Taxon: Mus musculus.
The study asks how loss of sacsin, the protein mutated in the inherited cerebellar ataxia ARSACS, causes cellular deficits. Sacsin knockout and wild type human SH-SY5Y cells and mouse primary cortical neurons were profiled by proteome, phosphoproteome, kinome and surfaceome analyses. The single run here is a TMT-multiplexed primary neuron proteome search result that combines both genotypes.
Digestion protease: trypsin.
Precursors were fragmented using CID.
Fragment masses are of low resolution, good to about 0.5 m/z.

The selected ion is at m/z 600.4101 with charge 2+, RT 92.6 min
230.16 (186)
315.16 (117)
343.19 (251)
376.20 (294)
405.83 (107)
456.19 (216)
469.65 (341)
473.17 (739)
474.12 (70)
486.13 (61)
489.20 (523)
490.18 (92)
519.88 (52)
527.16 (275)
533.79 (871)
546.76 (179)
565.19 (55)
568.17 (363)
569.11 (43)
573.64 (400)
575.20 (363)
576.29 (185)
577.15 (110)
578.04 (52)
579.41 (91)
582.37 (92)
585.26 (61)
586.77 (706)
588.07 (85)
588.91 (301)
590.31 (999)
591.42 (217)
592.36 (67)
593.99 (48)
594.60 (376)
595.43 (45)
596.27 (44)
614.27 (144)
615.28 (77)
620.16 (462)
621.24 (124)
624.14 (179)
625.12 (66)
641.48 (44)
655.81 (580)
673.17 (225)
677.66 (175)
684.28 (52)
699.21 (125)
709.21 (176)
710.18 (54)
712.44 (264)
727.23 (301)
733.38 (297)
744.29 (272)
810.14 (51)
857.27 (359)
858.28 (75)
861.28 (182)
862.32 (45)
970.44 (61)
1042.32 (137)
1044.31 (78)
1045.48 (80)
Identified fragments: 376.20 -> y1 +K[+229.1629], 473.17 -> y2 +P, 673.17 -> y4 +SL, 744.29 -> y5 +A, 857.27 -> y6 +L, 343.19 -> b1 +[+229.1629]-I, 456.19 -> b2 +L, 527.16 -> b3 +A, 614.27 -> b4 +S, 727.23 -> b5 +L, 568.17 -> y3-H2O, 709.21 -> b5-H2O, 315.16 -> a1, 474.12 -> y2 13C, 569.11 -> y3-H2O 13C, 615.28 -> b4 13C, 710.18 -> b5-H2O 13C, 858.28 -> y6 13C
Top candidate: [+229.1629]-ILASLPK[+229.1629]
Confidence: very likely
Cleavages seen: 6 of 6 | Neutral mass: 1198.806 Da | Order not fixed by the main ion series: none